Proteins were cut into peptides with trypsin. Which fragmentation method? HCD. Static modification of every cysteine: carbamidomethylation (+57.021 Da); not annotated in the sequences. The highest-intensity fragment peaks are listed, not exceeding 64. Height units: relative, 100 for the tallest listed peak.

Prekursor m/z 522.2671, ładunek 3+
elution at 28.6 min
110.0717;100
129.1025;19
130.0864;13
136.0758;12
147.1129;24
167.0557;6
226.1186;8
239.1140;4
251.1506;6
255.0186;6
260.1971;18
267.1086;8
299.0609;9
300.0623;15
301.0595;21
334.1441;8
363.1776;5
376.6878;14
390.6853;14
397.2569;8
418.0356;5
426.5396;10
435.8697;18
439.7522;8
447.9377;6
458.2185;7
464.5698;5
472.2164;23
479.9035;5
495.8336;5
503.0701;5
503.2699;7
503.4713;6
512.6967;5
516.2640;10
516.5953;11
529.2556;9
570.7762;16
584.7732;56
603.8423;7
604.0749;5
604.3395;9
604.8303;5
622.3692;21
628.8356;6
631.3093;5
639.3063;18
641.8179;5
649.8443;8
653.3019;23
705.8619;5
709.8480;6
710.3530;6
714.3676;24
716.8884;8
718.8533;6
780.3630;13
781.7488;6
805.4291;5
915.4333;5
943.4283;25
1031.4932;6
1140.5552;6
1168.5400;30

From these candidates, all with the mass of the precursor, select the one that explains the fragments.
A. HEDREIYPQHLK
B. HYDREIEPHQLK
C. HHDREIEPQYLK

Answer: A (HEDREIYPQHLK).

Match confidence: confident
Fragment ions:
- y(1)+ +K, 147.1129
- y(2)+ +L, 260.1971
- y(3)+ +H, 397.2569
- y(5)+ +PQ, 622.3692
- y(10)++, 649.8443
- y(11)++ +E, 714.3676
- b(2)+ +HE, 267.1086
- b(5)++ +DRE, 334.1441
- b(6)+ +I, 780.3630
- b(6)++, 390.6853
- b(7)+ +Y, 943.4283
- b(7)++, 472.2164
- b(9)+ +PQ, 1168.5400
- b(9)++, 584.7732
- b(10)++ +H, 653.3019
- b(11)++ +L, 709.8480
- y(1)-H2O+, 129.1025
- y(1)-NH3+, 130.0864
- a(2)+, 239.1140
- a(7)+, 915.4333
- parent-H2O+++, 516.2640
- parent-NH3+++, 516.5953
- internal PQ, 226.1186
- internal HL, 251.1506
- internal PQH, 363.1776
- H immonium, 110.0717
- Y immonium, 136.0758
- b(11)++ M+1, 710.3530